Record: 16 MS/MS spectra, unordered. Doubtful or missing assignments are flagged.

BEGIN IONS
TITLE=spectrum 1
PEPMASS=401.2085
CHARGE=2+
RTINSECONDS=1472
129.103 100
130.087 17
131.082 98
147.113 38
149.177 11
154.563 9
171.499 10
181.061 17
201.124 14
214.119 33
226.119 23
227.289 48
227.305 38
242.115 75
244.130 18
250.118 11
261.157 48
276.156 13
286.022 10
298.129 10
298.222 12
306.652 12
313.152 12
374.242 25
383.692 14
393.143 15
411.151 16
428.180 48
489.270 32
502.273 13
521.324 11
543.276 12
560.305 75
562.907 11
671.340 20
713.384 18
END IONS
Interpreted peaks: 147.113 -> y1 +K, 261.157 -> y2 +N, 374.242 -> y3 +I, 489.270 -> y4 +D, 560.305 -> y5 +A, 242.115 -> b2 +[Delta:H(2)C(2)]-SQ, 313.152 -> b3 +A, 428.180 -> b4 +D, 129.103 -> y1-H2O, 130.087 -> y1-NH3, 244.130 -> y2-NH3, 543.276 -> y5-NH3, 671.340 -> y6-NH3, 411.151 -> b4-NH3, 214.119 -> a2
Top hit: [Delta:H(2)C(2)]-SQADINK (prob. 90%)

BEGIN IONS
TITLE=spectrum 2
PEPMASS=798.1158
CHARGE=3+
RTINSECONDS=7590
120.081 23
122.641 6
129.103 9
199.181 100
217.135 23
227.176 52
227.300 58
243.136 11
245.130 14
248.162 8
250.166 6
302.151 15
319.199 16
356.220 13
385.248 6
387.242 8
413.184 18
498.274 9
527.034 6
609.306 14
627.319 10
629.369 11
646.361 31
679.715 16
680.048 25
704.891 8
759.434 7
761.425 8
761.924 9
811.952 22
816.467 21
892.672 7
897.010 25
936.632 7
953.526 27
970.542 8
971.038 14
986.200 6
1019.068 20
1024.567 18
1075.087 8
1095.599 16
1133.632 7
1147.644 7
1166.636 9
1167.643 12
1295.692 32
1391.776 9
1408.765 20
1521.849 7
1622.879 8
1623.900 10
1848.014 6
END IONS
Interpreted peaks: 248.162 -> y2 +TK, 319.199 -> y3 +A, 646.361 -> y6 +PMV, 816.467 -> y8 +GL, 953.526 -> y9 +H, 1024.567 -> y10 +A, 1095.599 -> y11 +A, 1166.636 -> y12 +A, 1295.692 -> y13 +E, 1408.765 -> y14 +I, 704.891 -> y14++, 1521.849 -> y15 +L, 761.425 -> y15++, 1622.879 -> y16 +T, 811.952 -> y16++, 897.010 -> y18++ +GL, 970.542 -> y19++ +F, 1019.068 -> y20++ +P, 679.715 -> y20+++, 227.176 -> b2 +II, 356.220 -> b3 +E, 129.103 -> y1-H2O, 1075.087 -> y21-NH3++, 199.181 -> a2, 217.135 -> internal PF-CO, 243.136 -> internal IE, 245.130 -> internal PF, 302.151 -> internal PFG, 385.248 -> internal GLTL, 629.369 -> internal PFGLTL, 120.081 -> Imm-F, 680.048 -> y20+++ 13C, 761.924 -> y15++ 13C, 971.038 -> y19++ 13C, 1167.643 -> y12 13C
Top hit: IIEPFGLTLIEAAAHGLPMVATK (prob. 99%)
Protein: Sucrose-phosphate synthase 1 (SPS1, Q94BT0) | Residues: 577-599 | Termini: one end was not made by the enzyme

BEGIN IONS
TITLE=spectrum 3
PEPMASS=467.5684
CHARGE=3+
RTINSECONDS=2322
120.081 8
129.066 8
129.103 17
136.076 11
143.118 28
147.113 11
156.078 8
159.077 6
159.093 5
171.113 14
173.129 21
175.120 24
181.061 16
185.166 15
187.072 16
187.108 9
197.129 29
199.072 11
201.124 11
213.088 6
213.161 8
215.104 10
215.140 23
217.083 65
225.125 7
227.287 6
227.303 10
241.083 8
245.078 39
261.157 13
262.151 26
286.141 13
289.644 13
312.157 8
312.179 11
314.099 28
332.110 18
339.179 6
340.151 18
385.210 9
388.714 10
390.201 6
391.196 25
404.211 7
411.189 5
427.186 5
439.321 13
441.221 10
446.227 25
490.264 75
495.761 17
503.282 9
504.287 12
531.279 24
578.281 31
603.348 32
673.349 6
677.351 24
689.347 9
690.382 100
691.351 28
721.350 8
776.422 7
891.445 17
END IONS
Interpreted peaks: 175.120 -> y1 +R, 312.179 -> y2 +H, 441.221 -> y3 +E, 578.281 -> y4 +H, 289.644 -> y4++, 677.351 -> y5 +V, 339.179 -> y5++, 776.422 -> y6 +V, 388.714 -> y6++, 891.445 -> y7 +D, 446.227 -> y7++, 495.761 -> y8++ +V, 531.279 -> y9++ +A, 241.083 -> b2 +EE[Dehydrated], 340.151 -> b3 +V, 411.189 -> b4 +A, 213.088 -> a2, 312.157 -> a3, 286.141 -> internal AVD, 385.210 -> internal VAVD
Top hit: EE[Dehydrated]VAVDVVHEHR (prob. 45%) / E[Dehydrated]EVAVDVVHEHR (prob. 45%)
The peaks do not settle the modification site.

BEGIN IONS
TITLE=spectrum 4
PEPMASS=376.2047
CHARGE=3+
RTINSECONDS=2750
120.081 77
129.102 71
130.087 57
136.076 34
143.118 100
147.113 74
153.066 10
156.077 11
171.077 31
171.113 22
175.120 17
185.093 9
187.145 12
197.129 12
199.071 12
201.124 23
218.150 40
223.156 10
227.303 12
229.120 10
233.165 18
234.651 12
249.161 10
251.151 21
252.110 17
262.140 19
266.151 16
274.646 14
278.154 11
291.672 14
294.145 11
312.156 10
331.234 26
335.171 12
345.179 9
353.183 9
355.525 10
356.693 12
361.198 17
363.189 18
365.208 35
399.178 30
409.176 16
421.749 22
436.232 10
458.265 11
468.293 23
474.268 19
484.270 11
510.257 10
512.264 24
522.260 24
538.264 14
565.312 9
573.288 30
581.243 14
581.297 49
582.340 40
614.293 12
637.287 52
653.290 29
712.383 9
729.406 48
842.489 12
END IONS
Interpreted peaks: 147.113 -> y1 +K, 218.150 -> y2 +A, 331.234 -> y3 +L, 468.293 -> y4 +H, 234.651 -> y4++, 582.340 -> y5 +N, 291.672 -> y5++, 729.406 -> y6 +F, 365.208 -> y6++, 842.489 -> y7 +L, 421.749 -> y7++, 129.102 -> y1-H2O, 130.087 -> y1-NH3, 201.124 -> y2-NH3, 565.312 -> y5-NH3, 712.383 -> y6-NH3, 356.693 -> y6-NH3++, 399.178 -> internal FNH, 436.232 -> internal NHLA, 512.264 -> internal LFNH, 120.081 -> Imm-F
Top hit: NST[Dehydrated]LFNHLAK (prob. 55%) / NS[Dehydrated]TLFNHLAK (prob. 35%)
The peaks do not settle the modification site.

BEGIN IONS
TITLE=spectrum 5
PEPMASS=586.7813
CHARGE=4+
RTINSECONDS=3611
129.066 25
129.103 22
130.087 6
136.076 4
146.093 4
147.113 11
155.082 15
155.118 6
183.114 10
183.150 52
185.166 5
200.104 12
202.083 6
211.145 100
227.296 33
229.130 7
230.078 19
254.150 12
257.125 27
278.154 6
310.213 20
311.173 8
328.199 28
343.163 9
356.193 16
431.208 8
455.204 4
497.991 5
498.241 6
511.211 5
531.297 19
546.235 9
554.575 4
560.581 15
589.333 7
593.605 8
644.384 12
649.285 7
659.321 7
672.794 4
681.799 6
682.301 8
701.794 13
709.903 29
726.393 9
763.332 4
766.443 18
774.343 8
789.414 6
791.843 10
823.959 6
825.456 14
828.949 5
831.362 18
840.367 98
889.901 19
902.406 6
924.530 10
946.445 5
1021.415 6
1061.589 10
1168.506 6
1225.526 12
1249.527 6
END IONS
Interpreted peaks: 147.113 -> y1 +K, 278.154 -> y2 +M, 431.208 -> y3 +H[Oxidation], 546.235 -> y4 +D, 659.321 -> y5 +I, 774.343 -> y6 +D, 902.406 -> y7 +Q, 1168.506 -> y9 +HE, 1225.526 -> y10 +G, 681.799 -> y11++ +H, 763.332 -> y12++ +Y, 791.843 -> y13++ +G, 840.367 -> y14++ +P, 560.581 -> y14+++, 889.901 -> y15++ +V, 593.605 -> y15+++, 946.445 -> y16++ +L, 129.066 -> b2 +GA, 200.104 -> b3 +A, 257.125 -> b4 +G, 356.193 -> b5 +V, 129.103 -> y1-H2O, 130.087 -> y1-NH3, 672.794 -> y11-H2O++, 831.362 -> y14-H2O++, 229.130 -> a4, 328.199 -> a5, 254.150 -> internal GVP, 310.213 -> internal VPL, 455.204 -> internal PGYH, 649.285 -> internal PGYHGH, 136.076 -> Imm-Y, 682.301 -> y11++ 13C
Top hit: GAAGVPLVPGYHGHEQDIDH[Oxidation]MK (prob. 80%) / GAAGVPLVPGYHGHEQDIDHM[Oxidation]K (prob. 15%)
The peaks do not settle the modification site.

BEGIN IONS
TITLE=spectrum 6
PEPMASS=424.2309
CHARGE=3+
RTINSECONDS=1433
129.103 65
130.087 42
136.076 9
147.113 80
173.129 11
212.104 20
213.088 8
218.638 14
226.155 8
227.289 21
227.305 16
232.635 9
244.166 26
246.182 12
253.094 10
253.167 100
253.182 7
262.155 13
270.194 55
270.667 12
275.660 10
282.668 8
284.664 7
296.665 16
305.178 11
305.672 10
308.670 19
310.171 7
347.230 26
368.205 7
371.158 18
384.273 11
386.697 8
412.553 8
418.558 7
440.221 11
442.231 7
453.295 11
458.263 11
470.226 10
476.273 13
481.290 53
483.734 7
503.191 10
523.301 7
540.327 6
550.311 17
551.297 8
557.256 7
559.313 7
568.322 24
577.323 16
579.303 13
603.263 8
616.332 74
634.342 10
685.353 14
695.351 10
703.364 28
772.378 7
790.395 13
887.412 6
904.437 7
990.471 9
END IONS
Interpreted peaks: 147.113 -> y1 +K, 246.182 -> y2 +V, 347.230 -> y3 +T, 476.273 -> y4 +E, 577.323 -> y5 +T, 634.342 -> y6 +G, 703.364 -> y7 +S[Dehydrated], 790.395 -> y8 +S, 904.437 -> y9 +N, 579.303 -> y11++ +RP, 270.194 -> b2 +LR, 481.290 -> b4 +PN, 568.322 -> b5 +S, 284.664 -> b5++, 129.103 -> y1-H2O, 130.087 -> y1-NH3, 458.263 -> y4-H2O, 559.313 -> y5-H2O, 616.332 -> y6-H2O, 308.670 -> y6-H2O++, 685.353 -> y7-H2O, 386.697 -> y8-H2O++, 887.412 -> y9-NH3, 253.167 -> b2-NH3, 232.635 -> b4-NH3++, 550.311 -> b5-H2O, 551.297 -> b5-NH3, 275.660 -> b5-H2O++, 310.171 -> b6-H2O++, 453.295 -> a4, 540.327 -> a5, 418.558 -> prec-NH3+++, 212.104 -> internal PN, 368.205 -> internal RPN
Top hit: LRPNSS[Dehydrated]GTETVK (prob. 50%) / LRPNSSGT[Dehydrated]ETVK (prob. 35%) / something unlisted (prob. 15%)
The peaks do not settle the modification site.
Protein: MA3 DOMAIN-CONTAINING TRANSLATION REGULATORY FACTOR 3 (MRF3, Q8W4Q4) | Residues: 537-548

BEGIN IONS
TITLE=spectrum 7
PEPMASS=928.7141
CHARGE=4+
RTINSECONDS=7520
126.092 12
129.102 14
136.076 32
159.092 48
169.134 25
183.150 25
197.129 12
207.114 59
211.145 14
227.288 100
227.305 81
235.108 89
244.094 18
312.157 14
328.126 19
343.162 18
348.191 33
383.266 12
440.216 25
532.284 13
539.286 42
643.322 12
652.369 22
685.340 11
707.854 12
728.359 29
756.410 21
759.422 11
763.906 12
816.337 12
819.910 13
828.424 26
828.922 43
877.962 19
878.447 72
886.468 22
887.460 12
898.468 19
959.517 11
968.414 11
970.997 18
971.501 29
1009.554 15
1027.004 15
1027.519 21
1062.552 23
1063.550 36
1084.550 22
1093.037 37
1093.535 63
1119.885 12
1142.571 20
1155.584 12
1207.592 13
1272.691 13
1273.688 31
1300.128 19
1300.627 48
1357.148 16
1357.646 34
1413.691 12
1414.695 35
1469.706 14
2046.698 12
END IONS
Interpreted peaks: 1300.627 -> y12, 763.906 -> y14++ +IL, 828.424 -> y15++ +E, 877.962 -> y16++ +V, 970.997 -> y17++ +W, 1093.037 -> y19++ +DQ[Deamidated], 1142.571 -> y20++ +V, 1300.128 -> y23++ +GEE, 1357.148 -> y24++ +N, 235.108 -> b2 +AY, 348.191 -> b3 +I, 886.468 -> b8, 129.102 -> y1-H2O, 819.910 -> y15-NH3++, 1027.004 -> y18-NH3++, 207.114 -> a2, 312.157 -> internal PVD, 343.162 -> internal VDQ, 440.216 -> internal PVDQ, 539.286 -> internal PVDQV, 652.369 -> internal PVDQVI, 136.076 -> Imm-Y, 159.092 -> Imm-W, 828.922 -> y15++ 13C, 971.501 -> y17++ 13C, 1093.535 -> y19++ 13C, 1357.646 -> y24++ 13C
Top hit: AYIPVDQVINGEEVDQ[Deamidated]WVEILDNDRNPIQGGSK (prob. 40%) / AYIPVDQVINGEEVDQWVEILDNDRN[Deamidated]PIQGGSK (prob. 15%) / AYIPVDQVINGEEVDQWVEILDN[Deamidated]DRNPIQGGSK (prob. 10%) / AYIPVDQVINGEEVDQWVEILDNDRNPIQ[Deamidated]GGSK (prob. 10%) / something unlisted (prob. 25%)
The peaks do not settle the modification site.

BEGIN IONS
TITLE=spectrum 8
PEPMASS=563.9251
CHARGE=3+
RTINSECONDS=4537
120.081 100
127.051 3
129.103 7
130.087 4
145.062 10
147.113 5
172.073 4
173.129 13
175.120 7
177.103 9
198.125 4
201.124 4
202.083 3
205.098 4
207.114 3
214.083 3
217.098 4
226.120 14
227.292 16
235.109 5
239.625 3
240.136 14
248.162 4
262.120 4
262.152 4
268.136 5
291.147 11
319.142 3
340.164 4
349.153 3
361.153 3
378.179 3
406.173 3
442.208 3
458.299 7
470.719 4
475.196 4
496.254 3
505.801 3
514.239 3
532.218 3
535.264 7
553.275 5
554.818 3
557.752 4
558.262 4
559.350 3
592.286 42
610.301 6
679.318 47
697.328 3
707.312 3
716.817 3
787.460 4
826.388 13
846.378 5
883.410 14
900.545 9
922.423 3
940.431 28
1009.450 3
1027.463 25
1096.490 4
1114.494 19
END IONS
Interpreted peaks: no ion series assigned
Top hit: unidentified

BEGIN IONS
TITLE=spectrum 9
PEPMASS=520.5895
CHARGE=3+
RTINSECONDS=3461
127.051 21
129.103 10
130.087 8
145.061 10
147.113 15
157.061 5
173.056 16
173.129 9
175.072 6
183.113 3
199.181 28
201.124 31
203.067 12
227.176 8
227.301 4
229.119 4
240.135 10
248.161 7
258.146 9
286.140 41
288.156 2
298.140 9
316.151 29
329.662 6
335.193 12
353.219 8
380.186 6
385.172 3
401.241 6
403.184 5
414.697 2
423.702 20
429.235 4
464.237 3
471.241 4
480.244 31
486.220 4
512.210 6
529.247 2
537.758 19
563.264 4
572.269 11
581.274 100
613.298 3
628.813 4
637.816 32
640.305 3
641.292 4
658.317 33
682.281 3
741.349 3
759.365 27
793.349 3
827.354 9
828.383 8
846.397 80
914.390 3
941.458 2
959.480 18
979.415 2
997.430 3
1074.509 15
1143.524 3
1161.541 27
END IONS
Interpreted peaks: 147.113 -> y1 +K, 248.161 -> y2 +T, 335.193 -> y3 +S, 464.237 -> y4 +E, 658.317 -> y6 +HG, 329.662 -> y6++, 759.365 -> y7 +T, 380.186 -> y7++, 846.397 -> y8 +S, 423.702 -> y8++, 959.480 -> y9 +I, 480.244 -> y9++, 1074.509 -> y10 +D, 537.758 -> y10++, 1161.541 -> y11 +S, 581.274 -> y11++, 637.816 -> y12++ +I, 173.056 -> b2 +GD, 286.140 -> b3 +I, 129.103 -> y1-H2O, 130.087 -> y1-NH3, 640.305 -> y6-H2O, 641.292 -> y6-NH3, 741.349 -> y7-H2O, 828.383 -> y8-H2O, 414.697 -> y8-H2O++, 471.241 -> y9-H2O++, 529.247 -> y10-NH3++, 1143.524 -> y11-H2O, 572.269 -> y11-H2O++, 628.813 -> y12-H2O++, 145.061 -> a2, 258.146 -> a3, 173.129 -> internal IS-CO, 175.072 -> internal SD-CO, 183.113 -> internal IS-H2O, 199.181 -> internal II-CO, 201.124 -> internal IS, 203.067 -> internal SD, 227.176 -> internal II, 229.119 -> internal DI, 298.140 -> internal ISD-H2O, 316.151 -> internal ISD, 403.184 -> internal SDIS, 429.235 -> internal DIIS
Top hit: GDIISDISTHGESTK (prob. 99%)
Protein: Sucrose-phosphate synthase 1 (SPS1, Q94BT0) | Residues: 130-144

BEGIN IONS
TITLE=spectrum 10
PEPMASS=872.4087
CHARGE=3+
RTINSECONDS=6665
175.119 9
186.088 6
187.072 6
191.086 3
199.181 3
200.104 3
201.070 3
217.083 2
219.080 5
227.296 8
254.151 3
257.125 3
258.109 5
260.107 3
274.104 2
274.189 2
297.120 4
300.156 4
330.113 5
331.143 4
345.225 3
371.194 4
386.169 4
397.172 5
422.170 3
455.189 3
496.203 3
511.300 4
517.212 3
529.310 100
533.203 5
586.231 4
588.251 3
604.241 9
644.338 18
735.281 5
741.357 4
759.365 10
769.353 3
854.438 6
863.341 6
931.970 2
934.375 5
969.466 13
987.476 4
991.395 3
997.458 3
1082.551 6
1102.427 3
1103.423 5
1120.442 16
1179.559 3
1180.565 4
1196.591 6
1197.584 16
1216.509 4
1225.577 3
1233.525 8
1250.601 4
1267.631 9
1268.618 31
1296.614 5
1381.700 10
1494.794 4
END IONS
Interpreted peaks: no ion series assigned
Top hit: not identified

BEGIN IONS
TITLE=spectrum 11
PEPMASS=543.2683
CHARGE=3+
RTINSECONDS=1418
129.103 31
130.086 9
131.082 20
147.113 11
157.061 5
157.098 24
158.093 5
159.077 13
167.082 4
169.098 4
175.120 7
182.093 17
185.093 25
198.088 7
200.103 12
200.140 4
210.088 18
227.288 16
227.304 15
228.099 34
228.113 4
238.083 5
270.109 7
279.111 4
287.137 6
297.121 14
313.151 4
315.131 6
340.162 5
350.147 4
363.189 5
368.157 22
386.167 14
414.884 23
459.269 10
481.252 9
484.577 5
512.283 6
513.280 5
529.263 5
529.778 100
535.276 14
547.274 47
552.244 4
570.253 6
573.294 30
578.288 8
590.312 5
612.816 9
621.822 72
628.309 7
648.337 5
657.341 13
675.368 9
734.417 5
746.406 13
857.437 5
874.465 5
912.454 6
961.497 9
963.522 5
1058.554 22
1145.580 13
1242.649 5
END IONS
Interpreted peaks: 147.113 -> y1 +K, 363.189 -> y3 +SE, 547.274 -> y5 +PS, 675.368 -> y6 +K, 746.406 -> y7 +A, 874.465 -> y8 +Q, 961.497 -> y9 +S, 481.252 -> y9++, 1058.554 -> y10 +P, 529.778 -> y10++, 1145.580 -> y11 +S, 573.294 -> y11++, 621.822 -> y12++ +P, 657.341 -> y13++ +A, 159.077 -> b2 +SA, 228.099 -> b3 +S[Dehydrated], 315.131 -> b4 +S, 386.167 -> b5 +A, 570.253 -> b7 +PS, 129.103 -> y1-H2O, 130.086 -> y1-NH3, 529.263 -> y5-H2O, 857.437 -> y8-NH3, 612.816 -> y12-H2O++, 648.337 -> y13-H2O++, 210.088 -> b3-H2O, 297.121 -> b4-H2O, 368.157 -> b5-H2O, 552.244 -> b7-H2O, 131.082 -> a2, 200.103 -> a3, 287.137 -> a4, 157.061 -> internal S[Dehydrated]S, 157.098 -> internal PS-CO, 167.082 -> internal PS-H2O, 169.098 -> internal AP, 185.093 -> internal PS, 200.140 -> internal AK, 313.151 -> internal PSQ, 512.283 -> internal PSQAK
Top hit: SAS[Dehydrated]SAPSPSQAKPSSEK (prob. 75%) / SASS[Dehydrated]APSPSQAKPSSEK (prob. 15%) / something unlisted (prob. 10%)
The peaks do not settle the modification site.

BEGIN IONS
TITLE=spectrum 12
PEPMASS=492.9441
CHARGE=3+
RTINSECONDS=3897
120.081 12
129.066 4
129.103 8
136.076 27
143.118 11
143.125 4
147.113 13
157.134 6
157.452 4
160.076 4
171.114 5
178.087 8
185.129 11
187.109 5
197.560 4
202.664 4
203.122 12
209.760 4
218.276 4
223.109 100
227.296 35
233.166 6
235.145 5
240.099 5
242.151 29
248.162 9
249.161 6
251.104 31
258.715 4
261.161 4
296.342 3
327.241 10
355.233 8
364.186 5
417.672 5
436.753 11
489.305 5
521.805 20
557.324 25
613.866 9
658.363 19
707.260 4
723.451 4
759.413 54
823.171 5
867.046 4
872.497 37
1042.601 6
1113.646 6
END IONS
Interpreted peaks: 147.113 -> y1 +K, 658.363 -> y6, 759.413 -> y7 +T, 872.497 -> y8 +L, 436.753 -> y8++, 1042.601 -> y10 +GL, 521.805 -> y10++, 1113.646 -> y11 +A, 557.324 -> y11++, 613.866 -> y12++ +I, 251.104 -> b2 +SY, 364.186 -> b3 +I, 129.103 -> y1-H2O, 223.109 -> a2, 129.066 -> internal AG, 143.118 -> internal GL-CO, 157.134 -> internal IA-CO, 171.114 -> internal GL, 185.129 -> internal IA, 242.151 -> internal IAG, 355.233 -> internal IAGL, 136.076 -> Imm-Y
Top hit: SYIAGLLTGRPNSK (prob. 99%)
Termini: one end was not made by the enzyme

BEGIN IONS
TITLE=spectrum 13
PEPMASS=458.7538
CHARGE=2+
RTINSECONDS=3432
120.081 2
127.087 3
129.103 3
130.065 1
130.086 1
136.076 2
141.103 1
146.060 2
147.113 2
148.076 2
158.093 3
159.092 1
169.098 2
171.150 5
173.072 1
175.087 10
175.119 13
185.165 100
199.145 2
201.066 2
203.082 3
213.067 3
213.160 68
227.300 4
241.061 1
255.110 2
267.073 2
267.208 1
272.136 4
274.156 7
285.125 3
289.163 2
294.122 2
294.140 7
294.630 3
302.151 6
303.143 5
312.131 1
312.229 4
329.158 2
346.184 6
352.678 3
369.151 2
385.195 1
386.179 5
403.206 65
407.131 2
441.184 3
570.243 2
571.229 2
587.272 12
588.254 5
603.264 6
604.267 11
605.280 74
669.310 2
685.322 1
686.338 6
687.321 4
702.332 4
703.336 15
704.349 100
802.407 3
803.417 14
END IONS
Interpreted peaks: 175.119 -> y1 +R, 289.163 -> y2 +N, 346.184 -> y3 +G, 403.206 -> y4 +G, 605.280 -> y5 +W[Oxidation], 303.143 -> y5++, 704.349 -> y6 +V, 352.678 -> y6++, 803.417 -> y7 +V, 213.160 -> b2 +LV, 312.229 -> b3 +V, 158.093 -> y1-NH3, 272.136 -> y2-NH3, 329.158 -> y3-NH3, 385.195 -> y4-H2O, 386.179 -> y4-NH3, 588.254 -> y5-NH3, 294.630 -> y5-NH3++, 687.321 -> y6-NH3, 185.165 -> a2, 171.150 -> internal VV-CO, 199.145 -> internal VV, 274.156 -> internal VW[Oxidation]-CO, 302.151 -> internal VW[Oxidation], 159.092 -> Imm-W
Top hit: LVVW[Oxidation]GGNR (prob. 90%)

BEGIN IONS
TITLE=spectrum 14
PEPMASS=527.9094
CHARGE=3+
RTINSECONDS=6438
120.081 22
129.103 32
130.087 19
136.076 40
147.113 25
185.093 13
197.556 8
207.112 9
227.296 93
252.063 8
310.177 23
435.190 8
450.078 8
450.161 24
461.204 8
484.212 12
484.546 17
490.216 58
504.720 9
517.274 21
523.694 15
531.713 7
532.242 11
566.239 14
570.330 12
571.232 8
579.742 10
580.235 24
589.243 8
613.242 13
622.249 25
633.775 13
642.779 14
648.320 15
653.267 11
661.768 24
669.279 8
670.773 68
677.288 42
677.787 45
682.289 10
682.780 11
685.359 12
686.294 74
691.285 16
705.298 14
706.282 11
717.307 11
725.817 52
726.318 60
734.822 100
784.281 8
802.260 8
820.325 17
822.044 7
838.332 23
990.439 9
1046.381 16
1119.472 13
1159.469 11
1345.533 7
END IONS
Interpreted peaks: 147.113 -> y1 +K, 310.177 -> y2 +Y, 570.330 -> y4 +FL, 685.359 -> y5 +D, 838.332 -> y6 +D[Cation:Ca], 504.720 -> y8++ +AV, 642.779 -> y10++ +FE, 686.294 -> y11++ +S, 734.822 -> y12++ +P, 490.216 -> y12+++, 1159.469 -> b10, 129.103 -> y1-H2O, 130.087 -> y1-NH3, 820.325 -> y6-H2O, 1119.472 -> y9-H2O, 633.775 -> y10-H2O++, 677.288 -> y11-H2O++, 677.787 -> y11-NH3++, 725.817 -> y12-H2O++, 185.093 -> internal PS, 435.190 -> internal SFEA, 461.204 -> internal PSFE, 532.242 -> internal PSFEA, 120.081 -> Imm-F, 136.076 -> Imm-Y, 726.318 -> y12-H2O++ 13C
Top hit: IPSFEAVDDFLYK with a calcium ion in place of two protons (+37.947 Da); the site is not settled (prob. 90%)

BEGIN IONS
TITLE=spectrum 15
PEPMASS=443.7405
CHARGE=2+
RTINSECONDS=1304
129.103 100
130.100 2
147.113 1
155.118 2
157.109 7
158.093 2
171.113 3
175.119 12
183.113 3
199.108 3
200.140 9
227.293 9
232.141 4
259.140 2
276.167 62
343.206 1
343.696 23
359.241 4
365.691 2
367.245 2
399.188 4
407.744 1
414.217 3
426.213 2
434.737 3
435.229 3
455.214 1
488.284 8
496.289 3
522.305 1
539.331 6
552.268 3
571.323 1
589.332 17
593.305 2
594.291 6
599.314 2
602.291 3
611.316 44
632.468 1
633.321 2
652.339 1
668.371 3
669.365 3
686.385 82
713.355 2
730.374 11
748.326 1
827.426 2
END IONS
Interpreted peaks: 175.119 -> y1 +R, 276.167 -> y2 +T, 633.321 -> y5 +LED, 730.374 -> y6 +P, 365.691 -> y6++, 367.245 -> b3 +RPL, 496.289 -> b4 +E, 611.316 -> b5 +D, 157.109 -> y1-H2O, 158.093 -> y1-NH3, 259.140 -> y2-NH3, 713.355 -> y6-NH3, 593.305 -> b5-H2O, 594.291 -> b5-NH3, 434.737 -> prec-H2O++, 435.229 -> prec-NH3++, 455.214 -> internal PLED
Top hit: RPLEDTR (prob. 99%)
Termini: one end was not made by the enzyme

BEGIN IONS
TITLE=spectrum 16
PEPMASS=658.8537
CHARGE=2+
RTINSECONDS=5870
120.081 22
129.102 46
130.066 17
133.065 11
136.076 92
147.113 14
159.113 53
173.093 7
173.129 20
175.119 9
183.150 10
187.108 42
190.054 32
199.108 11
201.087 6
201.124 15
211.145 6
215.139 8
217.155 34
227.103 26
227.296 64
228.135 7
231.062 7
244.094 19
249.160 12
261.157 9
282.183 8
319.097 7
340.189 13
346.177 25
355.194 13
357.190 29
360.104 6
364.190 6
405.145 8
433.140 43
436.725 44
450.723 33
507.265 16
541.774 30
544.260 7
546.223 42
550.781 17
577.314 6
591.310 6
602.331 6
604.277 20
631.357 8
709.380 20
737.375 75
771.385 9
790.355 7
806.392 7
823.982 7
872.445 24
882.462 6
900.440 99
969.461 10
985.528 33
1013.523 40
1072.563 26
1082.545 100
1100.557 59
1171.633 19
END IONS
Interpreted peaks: 217.155 -> y2 +VV, 201.087 -> b2 +AE, 357.190 -> b3 +R, 737.375 -> b6 +PPW, 900.440 -> b7 +Y, 450.723 -> b7++, 1013.523 -> b8 +L, 507.265 -> b8++, 1100.557 -> b9 +S, 550.781 -> b9++, 1082.545 -> b9-H2O, 541.774 -> b9-H2O++, 591.310 -> b10-H2O++, 173.093 -> a2, 709.380 -> a6, 872.445 -> a7, 985.528 -> a8, 1072.563 -> a9, 159.113 -> internal SV-CO, 173.129 -> internal LS-CO, 187.108 -> internal SV, 201.124 -> internal LS, 346.177 -> internal YLS-H2O, 364.190 -> internal YLS, 544.260 -> internal PPWY, 136.076 -> Imm-Y
Top hit: AERPPWYLSVV (prob. 99%)
Termini: one end was not made by the enzyme

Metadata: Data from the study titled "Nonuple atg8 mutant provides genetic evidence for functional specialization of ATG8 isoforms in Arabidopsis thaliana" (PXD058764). Sampled organism(s): Arabidopsis thaliana. Sample conditions: strain: Col-0; material: seedlings, 7-day-old; extract: streptavidin pull-down of biotinylated proteins, on-bead trypsin digest. Protease for the digest: trypsin. Fragmentation: HCD; instrument: Orbitrap Exploris 480.